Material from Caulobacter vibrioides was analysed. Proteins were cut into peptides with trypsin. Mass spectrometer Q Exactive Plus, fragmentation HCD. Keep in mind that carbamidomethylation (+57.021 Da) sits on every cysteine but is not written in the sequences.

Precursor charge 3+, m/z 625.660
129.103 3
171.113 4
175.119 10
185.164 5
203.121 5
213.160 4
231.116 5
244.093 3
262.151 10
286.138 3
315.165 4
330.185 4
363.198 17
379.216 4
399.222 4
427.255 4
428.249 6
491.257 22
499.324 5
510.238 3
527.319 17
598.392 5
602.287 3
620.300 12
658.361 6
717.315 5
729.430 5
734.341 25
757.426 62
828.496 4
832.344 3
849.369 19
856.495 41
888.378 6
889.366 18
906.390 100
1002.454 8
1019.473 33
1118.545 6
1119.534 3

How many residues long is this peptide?
17 residues in total.

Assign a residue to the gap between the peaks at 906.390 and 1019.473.
For a gap of 113.083, the match is leucine or isoleucine (L/I), with residue mass 113.084.

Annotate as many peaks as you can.
y1 = 175.119; y2 = 262.151; y3 = 363.198; y4 = 491.257; y5 = 620.300; y6 = 734.341; y7 = 849.369; y8 = 906.390; y9 = 1019.473; y9++ = 510.238; y10 = 1118.545; b3 = 315.165; b4 = 428.249; b5 = 527.319; b7 = 757.426; b7++ = 379.216; b8 = 856.495; y5-H2O = 602.287; y6-NH3 = 717.315; y7-NH3 = 832.344; y8-H2O = 888.378; y8-NH3 = 889.366; y9-NH3 = 1002.454; a5 = 499.324; a7 = 729.430; a8 = 828.496; int(LG) = 171.113; int(IV-CO) = 185.164; int(VM-CO) = 203.121; int(IV) = 213.160; int(VM) = 231.116; int(NE) = 244.093; int(LGD) = 286.138; int(VVM) = 330.185; int(ADIV) = 399.222; int(DIVV) = 427.255

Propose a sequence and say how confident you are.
{"KADIVVMVLGDNEQTSR": "very high"}